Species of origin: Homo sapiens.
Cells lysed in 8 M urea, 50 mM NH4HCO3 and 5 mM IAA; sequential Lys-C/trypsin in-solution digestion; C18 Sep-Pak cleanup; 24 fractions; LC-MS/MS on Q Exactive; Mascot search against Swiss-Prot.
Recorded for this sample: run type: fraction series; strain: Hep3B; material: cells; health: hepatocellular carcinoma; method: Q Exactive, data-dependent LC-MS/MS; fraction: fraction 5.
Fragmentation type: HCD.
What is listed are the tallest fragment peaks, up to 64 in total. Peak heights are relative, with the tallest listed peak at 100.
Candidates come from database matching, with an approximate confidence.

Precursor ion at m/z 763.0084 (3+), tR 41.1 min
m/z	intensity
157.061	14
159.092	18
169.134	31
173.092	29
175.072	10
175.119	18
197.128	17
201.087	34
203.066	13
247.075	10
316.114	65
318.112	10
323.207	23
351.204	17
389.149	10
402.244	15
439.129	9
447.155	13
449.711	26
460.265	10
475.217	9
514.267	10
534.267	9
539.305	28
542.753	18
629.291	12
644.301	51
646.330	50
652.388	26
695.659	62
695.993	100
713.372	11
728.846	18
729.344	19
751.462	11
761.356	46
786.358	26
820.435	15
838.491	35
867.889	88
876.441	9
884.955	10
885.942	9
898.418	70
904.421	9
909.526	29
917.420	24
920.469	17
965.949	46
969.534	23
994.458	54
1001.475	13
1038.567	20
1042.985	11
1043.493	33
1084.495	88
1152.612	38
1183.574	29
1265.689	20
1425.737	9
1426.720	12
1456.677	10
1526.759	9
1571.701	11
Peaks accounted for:
175.119 y1
460.265 y3
646.330 y5
761.356 y6
898.418 y7
449.711 y7(2+)
1084.495 y8
542.753 y8(2+)
1183.574 y9
1456.677 y11
728.846 y11(2+)
1571.701 y12
786.358 y12(2+)
867.889 y13(2+)
917.420 y14(2+)
965.949 y15(2+)
994.458 y16(2+)
1042.985 y17(2+)
695.659 y17(3+)
203.066 b2
175.072 a2
169.134 internal PV-CO
197.128 internal PV
351.204 internal PGPV
389.149 internal DC[Carbamidomethyl]L
439.129 internal YDC[Carbamidomethyl]
475.217 internal PVYD
514.267 internal PGPVY
629.291 internal PGPVYD
159.092 Imm-W
695.993 y17(3+) iso1
729.344 y11(2+) iso1
Putative IDs:
- SDPGPVYDC[Carbamidomethyl]LVWHDGEVWR (0.90)
Calculated monoisotopic mass: 2286.0164 Da | Precursor error: -5.7 ppm | Matched intensity: 60% | Backbone bonds with an ion: 14 of 18 | Organism: Homo sapiens | Observed mass: 2286.003 Da | Order not fixed by the main ion series: S1-D2, C9-L10, G15-E16, V17-W18
Probably co-isolated: AEDMAELTC[Carbamidomethyl]LNEASVLHNLR/3 at m/z 762.70, with b2 201.087, b3 316.114, y3 402.244, b4 447.155, y4 539.305, y5 652.388, y6 751.462, y7 838.491, y8 909.526, y9 1038.567, y10 1152.612, y11 1265.689